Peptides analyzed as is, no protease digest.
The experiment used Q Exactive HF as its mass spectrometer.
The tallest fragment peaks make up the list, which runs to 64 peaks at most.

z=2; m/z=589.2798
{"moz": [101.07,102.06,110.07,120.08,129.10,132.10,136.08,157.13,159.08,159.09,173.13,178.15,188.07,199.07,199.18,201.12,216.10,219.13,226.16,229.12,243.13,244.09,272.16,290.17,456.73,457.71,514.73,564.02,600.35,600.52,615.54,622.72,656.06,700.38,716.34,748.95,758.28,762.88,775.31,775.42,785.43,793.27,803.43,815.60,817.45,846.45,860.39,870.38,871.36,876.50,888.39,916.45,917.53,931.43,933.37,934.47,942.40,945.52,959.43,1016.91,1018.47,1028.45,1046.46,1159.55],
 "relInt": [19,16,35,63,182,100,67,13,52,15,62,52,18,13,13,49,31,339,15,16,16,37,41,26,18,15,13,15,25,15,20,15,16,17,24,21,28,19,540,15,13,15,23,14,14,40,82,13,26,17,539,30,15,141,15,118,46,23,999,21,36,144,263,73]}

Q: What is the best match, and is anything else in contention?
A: NEMREDIASL 0.99

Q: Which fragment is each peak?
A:
132.10  y1
219.13  y2
290.17  y3
803.43  y7
934.47  y8
244.09  b2
775.31  b6
888.39  b7
959.43  b8
1046.46  b9
201.12  y2-H2O
272.16  y3-H2O
916.45  y8-H2O
758.28  b6-NH3
870.38  b7-H2O
871.36  b7-NH3
942.40  b8-NH3
1028.45  b9-H2O
514.73  b9-H2O++
216.10  a2
860.39  a7
931.43  a8
1018.47  a9
159.08  int(AS)
229.12  int(DI)
102.06  Imm-E

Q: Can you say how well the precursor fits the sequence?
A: The theoretical m/z is 589.2795, which gives an error of +0.5 ppm.